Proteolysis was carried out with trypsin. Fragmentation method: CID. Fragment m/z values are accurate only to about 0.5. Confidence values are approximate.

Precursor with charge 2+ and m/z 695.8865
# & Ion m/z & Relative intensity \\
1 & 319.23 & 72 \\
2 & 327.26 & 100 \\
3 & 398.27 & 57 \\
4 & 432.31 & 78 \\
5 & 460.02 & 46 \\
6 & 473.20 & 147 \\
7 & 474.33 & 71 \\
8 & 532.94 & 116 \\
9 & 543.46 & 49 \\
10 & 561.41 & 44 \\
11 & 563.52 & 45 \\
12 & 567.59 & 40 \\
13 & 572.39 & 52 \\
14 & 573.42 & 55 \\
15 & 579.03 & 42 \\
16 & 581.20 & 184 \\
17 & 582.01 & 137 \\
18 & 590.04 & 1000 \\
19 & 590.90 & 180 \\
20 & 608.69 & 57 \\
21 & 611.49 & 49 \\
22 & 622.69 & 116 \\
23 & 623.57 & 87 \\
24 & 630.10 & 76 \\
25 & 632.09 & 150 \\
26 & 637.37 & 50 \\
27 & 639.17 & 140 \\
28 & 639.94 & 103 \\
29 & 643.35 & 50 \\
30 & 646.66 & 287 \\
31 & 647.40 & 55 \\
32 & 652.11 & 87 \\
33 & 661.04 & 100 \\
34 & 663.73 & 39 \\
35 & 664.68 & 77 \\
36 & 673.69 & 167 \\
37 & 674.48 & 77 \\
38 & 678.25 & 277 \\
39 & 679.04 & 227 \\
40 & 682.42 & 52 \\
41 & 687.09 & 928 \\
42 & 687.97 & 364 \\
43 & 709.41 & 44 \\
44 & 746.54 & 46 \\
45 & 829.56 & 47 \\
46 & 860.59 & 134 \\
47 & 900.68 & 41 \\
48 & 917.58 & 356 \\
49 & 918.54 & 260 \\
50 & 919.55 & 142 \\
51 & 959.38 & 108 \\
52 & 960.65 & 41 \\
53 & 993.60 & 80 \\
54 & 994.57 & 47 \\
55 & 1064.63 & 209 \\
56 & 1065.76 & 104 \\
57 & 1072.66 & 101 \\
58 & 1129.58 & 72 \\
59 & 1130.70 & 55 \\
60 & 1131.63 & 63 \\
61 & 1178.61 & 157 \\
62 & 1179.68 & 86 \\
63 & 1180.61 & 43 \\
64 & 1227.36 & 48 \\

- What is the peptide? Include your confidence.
  VINFGNK(+57.02)ELTAK
Confidence: high, 85%
Other candidates: anything else (very low, 15%)

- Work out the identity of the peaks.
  [(319.23, "y_3"), (432.31, "y_4"), (561.41, "y_5"), (746.54, "y_6"), (860.59, "y_7"), (917.58, "y_8"), (1064.63, "y_9"), (532.94, "y_9++"), (1178.61, "y_10"), (590.04, "y_10++"), (646.66, "y_11++"), (327.26, "b_3"), (474.33, "b_4"), (1072.66, "b_9"), (543.46, "y_5-H2O"), (687.09, "precursor-H2O++"), (918.54, "y_8 13C"), (1065.76, "y_9 13C"), (1179.68, "y_10 13C")]

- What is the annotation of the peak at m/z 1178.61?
  At m/z 1178.61 the ion is y_10, which denotes the last 10 residues (NFGNKELTAK), charge 1+.

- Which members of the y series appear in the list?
  y3, y4, y5, y6, y7, y8, y9, y10 and y11.